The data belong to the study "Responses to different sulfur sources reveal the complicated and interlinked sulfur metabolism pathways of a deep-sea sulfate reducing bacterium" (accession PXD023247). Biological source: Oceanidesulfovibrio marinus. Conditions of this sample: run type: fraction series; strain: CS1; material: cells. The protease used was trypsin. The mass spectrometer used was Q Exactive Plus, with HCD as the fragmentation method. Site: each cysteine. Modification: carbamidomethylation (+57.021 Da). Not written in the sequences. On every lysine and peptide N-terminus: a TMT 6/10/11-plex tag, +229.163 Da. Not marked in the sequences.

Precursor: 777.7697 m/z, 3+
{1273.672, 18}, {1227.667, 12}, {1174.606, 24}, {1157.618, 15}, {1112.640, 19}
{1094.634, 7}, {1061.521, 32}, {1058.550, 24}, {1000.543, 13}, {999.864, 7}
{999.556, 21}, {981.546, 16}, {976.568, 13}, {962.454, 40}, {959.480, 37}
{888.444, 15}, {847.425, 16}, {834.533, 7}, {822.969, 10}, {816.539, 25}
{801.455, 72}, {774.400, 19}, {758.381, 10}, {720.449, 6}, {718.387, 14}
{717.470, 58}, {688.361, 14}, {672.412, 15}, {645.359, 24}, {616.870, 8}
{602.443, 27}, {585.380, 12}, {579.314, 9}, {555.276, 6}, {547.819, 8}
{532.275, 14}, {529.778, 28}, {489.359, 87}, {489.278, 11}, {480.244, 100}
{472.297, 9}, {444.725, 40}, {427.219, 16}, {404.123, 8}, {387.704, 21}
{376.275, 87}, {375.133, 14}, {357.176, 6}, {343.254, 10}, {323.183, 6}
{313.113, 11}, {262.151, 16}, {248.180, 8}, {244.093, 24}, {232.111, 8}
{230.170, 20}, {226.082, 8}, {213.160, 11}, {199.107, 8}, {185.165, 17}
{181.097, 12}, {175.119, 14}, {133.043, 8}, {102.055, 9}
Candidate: IEISEPTIDQCVDILK
Estimated confidence: 99%
Lower-ranked matches: nothing close
Share of listed intensity explained: 44%
Bonds covered: 14 of 15
From protein: ATP-dependent Clp protease ATP-binding subunit ClpA (clpA, A0A6P1ZJ79)
Location: 345-360
Species: Oceanidesulfovibrio marinus
Interpreted peaks: E immonium 102.055, C(cam) immonium 133.043, cleaved tag 230.170, b(1) 343.254, internal IDQ 357.176, internal CVD 375.133, y(1) 376.275, internal DQC 404.123, internal ISEP 427.219, b(2) 472.297, y(2) 489.359, internal PTIDQ 555.276, b(3) 585.380, y(3) 602.443, b(4) 672.412, y(4) 717.470, b(5) 801.455, y(5) 816.539, y(6) 976.568, b(7)-18 981.546, b(7) 999.556, b(8)-18 1094.634, b(8) 1112.640, b(9) 1227.667
Another precursor seems to contribute: GMNIENAVVIVDETQNLSR (3+, m/z 777.74): y(1) 175.119, y(2) 262.151, y(4) 489.278, b(3) 532.275, b(4) 645.359, y(6) 718.387, b(5) 774.400, y(7) 847.425, b(6) 888.444, b(7) 959.480, y(8) 962.454, b(8) 1058.550, y(9) 1061.521, b(9) 1157.618, y(10) 1174.606, y(11) 1273.672